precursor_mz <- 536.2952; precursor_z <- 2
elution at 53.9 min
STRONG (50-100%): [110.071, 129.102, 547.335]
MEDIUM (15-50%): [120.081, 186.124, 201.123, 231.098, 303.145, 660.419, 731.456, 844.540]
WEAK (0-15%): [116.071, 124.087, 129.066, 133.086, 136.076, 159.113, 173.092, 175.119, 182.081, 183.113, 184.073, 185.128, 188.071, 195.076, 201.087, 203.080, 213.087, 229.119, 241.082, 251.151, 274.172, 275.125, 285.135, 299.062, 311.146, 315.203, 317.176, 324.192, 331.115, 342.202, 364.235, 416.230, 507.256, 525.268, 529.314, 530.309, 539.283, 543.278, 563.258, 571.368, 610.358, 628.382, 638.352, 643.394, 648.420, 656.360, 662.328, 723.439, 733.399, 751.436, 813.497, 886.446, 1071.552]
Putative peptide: EEGKVLIHF, 0.99
Mods: none; Molecular formula: C50H78N12O14; Monoisotopic mass: 1070.5760 Da; Intensity explained: 34%; Bonds covered: 5 of 8; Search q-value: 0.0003; Organism: Homo sapiens; Order taken from the database: G3-K4, H8-F9
Marked peaks: 303.15 -> y2, 416.23 -> y3, 529.31 -> y4, 628.38 -> y5, 813.50 -> y7, 543.28 -> b5, 656.36 -> b6, 285.14 -> y2-H2O, 241.08 -> b2-H2O, 525.27 -> b5-H2O, 638.35 -> b6-H2O, 751.44 -> b7-H2O, 231.10 -> a2, 364.24 -> internal LIH, 110.07 -> imm(H), 120.08 -> imm(F)
Another precursor seems to contribute: EVLALPFKR (2+, m/z 536.83): 175.12 -> y1, 229.12 -> b2, 342.20 -> b3, 547.34 -> y4, 660.42 -> y5, 731.46 -> y6, 844.54 -> y7

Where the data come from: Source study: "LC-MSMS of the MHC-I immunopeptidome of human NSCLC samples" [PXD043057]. The origin of the sample is Homo sapiens. Sample conditions: material: lung tumor tissue; clinical group: non-small cell lung carcinoma; extract: MHC class I immunoprecipitation (W6/32), eluted peptides. Which protease was used? None; the peptides were measured undigested. Data were collected on orbitrap.